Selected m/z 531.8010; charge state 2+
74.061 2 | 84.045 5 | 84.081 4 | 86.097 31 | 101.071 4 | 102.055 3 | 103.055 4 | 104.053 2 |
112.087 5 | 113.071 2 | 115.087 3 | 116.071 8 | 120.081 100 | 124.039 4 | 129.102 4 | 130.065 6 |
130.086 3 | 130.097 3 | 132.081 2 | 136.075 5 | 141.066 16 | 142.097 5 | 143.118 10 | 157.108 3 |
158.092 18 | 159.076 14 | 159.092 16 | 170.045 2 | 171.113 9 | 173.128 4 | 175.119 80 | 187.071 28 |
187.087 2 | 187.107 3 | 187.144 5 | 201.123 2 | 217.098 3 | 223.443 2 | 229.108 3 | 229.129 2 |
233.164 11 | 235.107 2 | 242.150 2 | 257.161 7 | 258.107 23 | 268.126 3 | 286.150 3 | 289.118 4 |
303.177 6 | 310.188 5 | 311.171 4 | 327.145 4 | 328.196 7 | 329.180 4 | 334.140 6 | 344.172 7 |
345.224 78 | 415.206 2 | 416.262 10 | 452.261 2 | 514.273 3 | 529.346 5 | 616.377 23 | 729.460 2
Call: GEFLSLLQR [99%]
Formula: C48H79N13O14
Theoretical neutral mass: 1061.5869 Da
Mass error: +0.5 ppm
Share of listed intensity explained: 54%
Bonds covered: 7 of 8
From protein: GTP cyclohydrolase 1 (folE, A0A0B6ARH6)
Position in protein: 204-212
Protein's organism: Priestia megaterium
Precursor neutral mass: 1061.587 Da
Order not shown by the fragments: G1-E2
Fragment ions: 84.045 is E-H2O immonium, 86.097 is L/I immonium, 101.071 is Q immonium, 102.055 is E immonium, 112.087 is R-NH3 immonium, 120.081 is F immonium, 157.108 is y1-H2O, 158.092 is y1-NH3, 159.076 is a2, 173.128 is int LS-CO, 175.119 is y1, 187.071 is b2, 201.123 is int LS, 242.150 is int LQ, 286.150 is y2-NH3, 303.177 is y2, 334.140 is b3, 416.262 is y3, 529.346 is y4, 616.377 is y5, 729.460 is y6

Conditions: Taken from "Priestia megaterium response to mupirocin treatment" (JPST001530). organism=Priestia megaterium NBRC 15308 = ATCC 14581. The study examines the expression of two isoleucyl-tRNA synthetase genes (ileS1, constitutive; ileS2, stress-induced and conferring mupirocin resistance) in Priestia megaterium. Cells were grown under control conditions and with mupirocin, and their proteomes were analysed. Experimental condition: strain: NBRC 15308 (ATCC 14581). Digested with trypsin. The mass spectrometer used for acquisition was Q Exactive.